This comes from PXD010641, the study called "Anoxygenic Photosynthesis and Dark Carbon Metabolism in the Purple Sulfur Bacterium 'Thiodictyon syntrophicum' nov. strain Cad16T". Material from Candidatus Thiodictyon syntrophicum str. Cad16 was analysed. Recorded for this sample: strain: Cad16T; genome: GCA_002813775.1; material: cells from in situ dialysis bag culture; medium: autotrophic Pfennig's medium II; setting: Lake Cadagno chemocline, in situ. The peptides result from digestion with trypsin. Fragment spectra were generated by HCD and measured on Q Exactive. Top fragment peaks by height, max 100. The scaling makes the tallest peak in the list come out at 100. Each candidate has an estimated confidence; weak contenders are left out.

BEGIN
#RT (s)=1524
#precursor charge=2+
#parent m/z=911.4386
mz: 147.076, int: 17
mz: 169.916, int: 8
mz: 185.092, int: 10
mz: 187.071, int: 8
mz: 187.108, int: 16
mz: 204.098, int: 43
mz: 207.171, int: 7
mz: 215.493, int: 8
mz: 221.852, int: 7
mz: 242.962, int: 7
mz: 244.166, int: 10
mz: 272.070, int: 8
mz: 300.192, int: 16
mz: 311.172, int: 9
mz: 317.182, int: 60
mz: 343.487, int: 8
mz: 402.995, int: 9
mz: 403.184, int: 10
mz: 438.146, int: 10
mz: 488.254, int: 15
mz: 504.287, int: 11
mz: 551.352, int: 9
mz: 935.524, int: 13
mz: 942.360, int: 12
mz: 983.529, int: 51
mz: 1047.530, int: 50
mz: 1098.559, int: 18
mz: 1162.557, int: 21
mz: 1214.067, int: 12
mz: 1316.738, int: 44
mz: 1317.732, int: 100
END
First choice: TTAEGSIDPYGNKPM[+15.9949]PK
Certainty: 90%
Modified residues: oxidation on M15; Calculated mass: 1820.8615 Da; Species: Candidatus Thiodictyon; Neutral mass: 1820.863 Da
Assigned peaks: b2-H2O = 185.09 | y2 = 244.17 | b4 = 403.18 | y4 = 488.25 | y9-CH4SO = 983.53 | y9 = 1047.53 | y10-CH4SO = 1098.56 | y10 = 1162.56